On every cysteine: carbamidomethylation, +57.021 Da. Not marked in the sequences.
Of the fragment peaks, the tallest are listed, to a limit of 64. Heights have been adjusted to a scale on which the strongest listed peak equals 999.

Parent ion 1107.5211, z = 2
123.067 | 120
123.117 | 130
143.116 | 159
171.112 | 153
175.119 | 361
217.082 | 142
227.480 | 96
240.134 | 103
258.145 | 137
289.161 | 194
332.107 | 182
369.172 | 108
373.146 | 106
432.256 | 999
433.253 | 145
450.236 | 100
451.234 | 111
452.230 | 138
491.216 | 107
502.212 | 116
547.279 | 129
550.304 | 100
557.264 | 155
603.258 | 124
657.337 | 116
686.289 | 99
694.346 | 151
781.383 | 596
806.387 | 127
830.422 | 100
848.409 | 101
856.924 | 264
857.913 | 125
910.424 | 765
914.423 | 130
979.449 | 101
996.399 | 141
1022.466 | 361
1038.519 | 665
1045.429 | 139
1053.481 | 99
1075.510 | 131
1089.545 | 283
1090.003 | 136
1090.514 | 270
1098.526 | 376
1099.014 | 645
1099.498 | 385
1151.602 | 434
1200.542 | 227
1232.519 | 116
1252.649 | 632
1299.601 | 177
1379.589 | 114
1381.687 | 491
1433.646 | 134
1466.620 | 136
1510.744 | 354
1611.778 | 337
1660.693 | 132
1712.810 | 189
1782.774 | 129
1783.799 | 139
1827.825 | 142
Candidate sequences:
  GLSEDTTEETLKESFDGSIR	0.99
Modifications: none
Calculated monoisotopic mass: 2213.0336 Da
Error: -2.7 ppm
Protein: Nucleolin (NCL, E1B8K6)
Measured neutral mass: 2213.028 Da
Order not shown by the fragments: G1-L2, G17-I19
What each peak is: y1 = 175.119, y4 = 432.256, y5 = 547.279, y6 = 694.346, y7 = 781.383, y8 = 910.424, y9 = 1038.519, y10 = 1151.602, y11 = 1252.649, y12 = 1381.687, y13 = 1510.744, y14 = 1611.778, y14^2 = 806.387, y15 = 1712.810, y15^2 = 856.924, y16 = 1827.825, y16^2 = 914.423, y18^2 = 1022.466, b2 = 171.112, b3 = 258.145, b5 = 502.212, b6 = 603.258, b13 = 1433.646, b16 = 1782.774, y15-NH3^2 = 848.409, b3-H2O = 240.134, b4-H2O = 369.172, b7-H2O = 686.289, b10-H2O = 1045.429, a2 = 143.116, p-H2O^2 = 1098.526, p-NH3^2 = 1099.014, int SE = 217.082, int SED = 332.107
Probable second peptide in the scan: EIVNVGHSFHVNFEDSDNR, 2+, precursor 1108.02. Ions: y2 = 289.161, y4 = 491.216, y8 = 996.399, y10 = 1232.519, y11 = 1379.589, y12 = 1466.620, y14 = 1660.693

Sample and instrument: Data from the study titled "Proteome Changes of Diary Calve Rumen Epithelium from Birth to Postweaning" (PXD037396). This one is from Bos taurus. Conditions of this sample: strain: Holstein; material: rumen epithelium. Proteins were digested with trypsin. MS2 spectra: HCD, acquired on Q Exactive HF.